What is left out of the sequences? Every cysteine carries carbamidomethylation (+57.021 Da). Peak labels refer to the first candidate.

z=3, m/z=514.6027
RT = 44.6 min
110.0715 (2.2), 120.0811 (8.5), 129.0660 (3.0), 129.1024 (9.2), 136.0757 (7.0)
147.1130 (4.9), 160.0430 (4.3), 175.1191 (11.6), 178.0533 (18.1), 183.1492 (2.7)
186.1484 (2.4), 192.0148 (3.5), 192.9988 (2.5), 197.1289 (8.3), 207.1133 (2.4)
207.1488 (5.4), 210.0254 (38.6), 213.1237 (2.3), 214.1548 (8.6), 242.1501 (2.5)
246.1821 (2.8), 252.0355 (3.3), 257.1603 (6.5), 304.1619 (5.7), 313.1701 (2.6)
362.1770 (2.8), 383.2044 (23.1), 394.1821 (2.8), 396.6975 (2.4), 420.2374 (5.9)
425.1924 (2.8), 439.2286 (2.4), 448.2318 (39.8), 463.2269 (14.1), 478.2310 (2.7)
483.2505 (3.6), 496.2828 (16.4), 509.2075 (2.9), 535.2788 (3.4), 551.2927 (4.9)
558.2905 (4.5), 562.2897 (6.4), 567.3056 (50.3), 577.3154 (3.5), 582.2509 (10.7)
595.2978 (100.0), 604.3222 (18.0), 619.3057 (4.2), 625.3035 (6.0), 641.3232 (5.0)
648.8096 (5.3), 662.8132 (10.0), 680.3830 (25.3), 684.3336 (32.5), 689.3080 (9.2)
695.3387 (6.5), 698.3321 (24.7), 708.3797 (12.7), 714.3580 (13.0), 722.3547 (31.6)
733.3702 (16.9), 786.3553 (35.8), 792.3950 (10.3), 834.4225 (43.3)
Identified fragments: 147.1130 (y1+ +K), 246.1821 (y2+ +V), 604.3222 (y5+ +DDK), 733.3702 (y6+ +E), 834.4225 (y7+ +T), 448.2318 (b4+), 595.2978 (b5+ +F), 708.3797 (b6+ +L), 648.8096 (b11++), 129.1024 (y1-H2O+), 684.3336 (y12-H2O++), 792.3950 (b7-NH3+), 420.2374 (a4+), 567.3056 (a5+), 680.3830 (a6+), 120.0811 (imm(F)), 136.0757 (imm(Y))
Candidate: RGAYFLTEDDKVK (confidence 99%)
Elemental formula: C69H108N18O22
Theoretical neutral mass: 1540.7886 Da
Precursor error: -1.5 ppm
Explained intensity: 50%

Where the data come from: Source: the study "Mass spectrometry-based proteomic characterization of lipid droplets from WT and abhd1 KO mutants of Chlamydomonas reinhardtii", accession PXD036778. Biological source: Chlamydomonas reinhardtii. Conditions of this sample: material: isolated lipid droplets; treatment: nitrogen starvation; genotype: abhd1-1 knockout. Digest: trypsin. The spectra were recorded on Q Exactive HF.